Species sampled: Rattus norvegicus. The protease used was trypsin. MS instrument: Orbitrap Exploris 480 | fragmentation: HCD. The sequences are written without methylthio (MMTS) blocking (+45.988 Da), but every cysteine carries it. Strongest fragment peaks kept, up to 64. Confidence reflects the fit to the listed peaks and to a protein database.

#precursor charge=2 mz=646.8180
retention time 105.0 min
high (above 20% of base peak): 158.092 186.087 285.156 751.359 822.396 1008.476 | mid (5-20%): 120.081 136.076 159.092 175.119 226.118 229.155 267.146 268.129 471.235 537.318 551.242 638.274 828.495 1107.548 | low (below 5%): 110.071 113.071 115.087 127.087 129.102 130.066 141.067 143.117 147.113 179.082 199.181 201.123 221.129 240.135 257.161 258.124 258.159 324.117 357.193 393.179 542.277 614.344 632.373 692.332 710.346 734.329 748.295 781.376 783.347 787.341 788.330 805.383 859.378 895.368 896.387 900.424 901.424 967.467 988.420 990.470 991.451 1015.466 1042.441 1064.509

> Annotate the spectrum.
158.092  a(2)
159.092  immonium W
175.119  y(1)
186.087  b(2)
201.123  internal LS
257.161  a(3)
258.124  internal WA
267.146  b(3)-H2O
268.129  b(3)-NH3
285.156  b(3)
324.117  y(2)
357.193  internal AVW
471.235  b(4)
542.277  b(5)
551.242  y(4)
638.274  y(5)
734.329  y(6)-NH3
751.359  y(6)
822.396  y(7)
990.470  y(8)-H2O
991.451  y(8)-NH3
1008.476  y(8)
1107.548  y(9)

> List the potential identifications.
{"NAVWALSNLCR": "99%"}

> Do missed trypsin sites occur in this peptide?
None present.

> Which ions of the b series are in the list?
b2, b3, b4 and b5.